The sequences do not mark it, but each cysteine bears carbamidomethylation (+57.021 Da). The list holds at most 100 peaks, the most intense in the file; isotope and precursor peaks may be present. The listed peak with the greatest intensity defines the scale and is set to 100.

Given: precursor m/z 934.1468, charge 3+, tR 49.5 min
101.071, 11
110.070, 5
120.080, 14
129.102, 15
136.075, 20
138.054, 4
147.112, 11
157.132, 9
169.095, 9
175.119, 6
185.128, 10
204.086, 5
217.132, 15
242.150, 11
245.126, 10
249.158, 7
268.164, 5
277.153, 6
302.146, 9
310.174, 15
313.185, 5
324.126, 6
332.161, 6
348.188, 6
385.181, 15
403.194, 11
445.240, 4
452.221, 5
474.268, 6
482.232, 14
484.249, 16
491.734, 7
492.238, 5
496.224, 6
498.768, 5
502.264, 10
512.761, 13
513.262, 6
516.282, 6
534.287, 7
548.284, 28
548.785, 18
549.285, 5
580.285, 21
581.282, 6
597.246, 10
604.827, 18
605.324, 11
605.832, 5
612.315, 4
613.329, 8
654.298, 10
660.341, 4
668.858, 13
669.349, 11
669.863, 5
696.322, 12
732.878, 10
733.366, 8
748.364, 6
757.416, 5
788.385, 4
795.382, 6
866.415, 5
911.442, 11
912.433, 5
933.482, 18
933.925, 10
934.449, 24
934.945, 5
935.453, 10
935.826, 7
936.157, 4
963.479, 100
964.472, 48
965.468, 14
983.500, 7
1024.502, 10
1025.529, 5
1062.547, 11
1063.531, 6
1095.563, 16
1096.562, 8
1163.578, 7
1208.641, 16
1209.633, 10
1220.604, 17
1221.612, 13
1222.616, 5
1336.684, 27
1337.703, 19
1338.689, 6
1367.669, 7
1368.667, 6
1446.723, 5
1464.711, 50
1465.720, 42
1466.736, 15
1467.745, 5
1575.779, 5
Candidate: GEHKQPAYLALQPFGTVPAVVDGDYK
Est. probability: 99%
Elemental formula: C129H194N32O38 | Explained intensity: 70% | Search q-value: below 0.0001 | Taxon: Arabidopsis thaliana | Neutral mass: 2799.419 Da
Assignments: [(963.479, "y9"), (1464.711, "y14"), (1465.720, "y14 13C"), (548.284, "b10(2+)"), (1336.684, "b12"), (580.285, "b5"), (136.075, "imm Y"), (604.827, "b11(2+)"), (548.785, "b10(2+) 13C"), (1220.604, "y12"), (1208.641, "b11"), (1095.563, "b10"), (129.102, "y1-H2O"), (310.174, "y2"), (1466.736, "y14 13C2"), (217.132, "internal PF-CO"), (482.232, "y4"), (120.080, "imm F"), (668.858, "b12(2+)"), (512.761, "b9(2+)"), (1221.612, "y12 13C"), (696.322, "y6"), (1062.547, "y10"), (605.324, "b11(2+) 13C"), (242.150, "internal LQ"), (911.442, "b8"), (101.071, "imm Q"), (403.194, "internal PFGT"), (147.112, "y1"), (185.128, "internal LA"), (502.264, "internal PFGTV"), (597.246, "y5"), (1024.502, "b9"), (245.126, "internal PF"), (732.878, "y14(2+)"), (157.132, "internal LA-CO"), (169.095, "internal PA"), (302.146, "internal PFG"), (1096.562, "b10 13C"), (1163.578, "y11"), (249.158, "internal YL-CO"), (1367.669, "y13"), (348.188, "internal AYL"), (324.126, "b3"), (1368.667, "y13 13C"), (277.153, "internal YL"), (516.282, "internal PAYLA"), (513.262, "b9(2+) 13C"), (748.364, "b7"), (795.382, "y7"), (1222.616, "y12 13C2"), (110.070, "imm H"), (268.164, "internal VPA"), (1467.745, "y14 13C3"), (1446.723, "y14-H2O"), (1575.779, "y15-NH3"), (452.221, "b4"), (549.285, "b10(2+) 13C2"), (866.415, "y8"), (313.185, "internal ALQ"), (445.240, "internal PAYL"), (660.341, "b12-NH3(2+)"), (788.385, "y15-NH3(2+)")]

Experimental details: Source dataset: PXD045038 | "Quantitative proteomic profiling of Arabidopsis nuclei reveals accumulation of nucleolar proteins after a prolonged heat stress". The sample was prepared from Arabidopsis thaliana. Experimental condition: strain: Col-0; material: seedling nuclei; time: 15-day-old seedlings; medium: MS medium with 1% sucrose; extract: nuclear protein extract. The digestion used trypsin. The instrument was Q Exactive Plus.